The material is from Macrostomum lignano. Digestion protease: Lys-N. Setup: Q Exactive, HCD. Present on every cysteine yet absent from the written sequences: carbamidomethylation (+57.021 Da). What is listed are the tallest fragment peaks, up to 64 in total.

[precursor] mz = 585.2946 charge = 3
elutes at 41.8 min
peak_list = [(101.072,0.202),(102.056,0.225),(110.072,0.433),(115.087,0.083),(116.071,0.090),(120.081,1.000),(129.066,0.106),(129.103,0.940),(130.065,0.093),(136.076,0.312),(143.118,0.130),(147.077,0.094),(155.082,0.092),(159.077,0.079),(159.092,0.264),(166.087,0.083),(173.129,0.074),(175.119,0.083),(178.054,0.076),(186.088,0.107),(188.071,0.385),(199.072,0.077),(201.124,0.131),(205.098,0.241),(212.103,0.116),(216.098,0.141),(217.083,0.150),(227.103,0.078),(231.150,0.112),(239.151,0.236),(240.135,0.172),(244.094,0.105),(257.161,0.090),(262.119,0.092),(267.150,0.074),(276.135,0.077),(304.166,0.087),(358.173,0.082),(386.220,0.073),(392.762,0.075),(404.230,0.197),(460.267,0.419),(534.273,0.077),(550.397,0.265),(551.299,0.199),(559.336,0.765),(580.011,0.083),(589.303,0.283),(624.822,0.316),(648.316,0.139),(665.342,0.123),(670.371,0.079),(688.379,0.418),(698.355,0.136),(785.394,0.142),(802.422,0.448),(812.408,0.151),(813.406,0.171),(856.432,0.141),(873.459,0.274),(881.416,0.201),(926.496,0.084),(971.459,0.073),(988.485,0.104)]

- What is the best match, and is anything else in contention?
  {"KQFFNTDANEVRVW": "near certain"}

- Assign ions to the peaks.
  120.081 (imm(F)), 559.336 (y_4), 802.422 (y_6), 460.267 (y_3), 688.379 (y_5), 873.459 (y_7), 159.092 (imm(W)), 205.098 (y_1), 239.151 (b_2-H2O), 102.056 (imm(E)), 101.072 (imm(Q)), 881.416 (b_7), 551.299 (b_4), 404.230 (b_3), 240.135 (b_2-NH3), 217.083 (internal-TD), 785.394 (y_6-NH3), 216.098 (internal-NT), 856.432 (y_7-NH3), 648.316 (b_5-NH3), 665.342 (b_5), 186.088 (internal-AN), 244.094 (internal-NE), 988.485 (y_8), 262.119 (internal-FN), 257.161 (b_2), 304.166 (y_2), 670.371 (y_5-H2O), 276.135 (internal-QF), 534.273 (b_4-NH3), 199.072 (internal-TD-H2O), 267.150 (b_4-H2O^2+), 971.459 (y_8-NH3), 386.220 (b_3-H2O)

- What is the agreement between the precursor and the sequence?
  m/z (calc) = 585.2934; error = +2.1 ppm.

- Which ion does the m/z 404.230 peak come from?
  For m/z 404.230, the assignment is b_3: the first 3 residues (KQF), charge 1+.

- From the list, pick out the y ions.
  y1, y2, y3, y4, y5, y6, y7 and y8.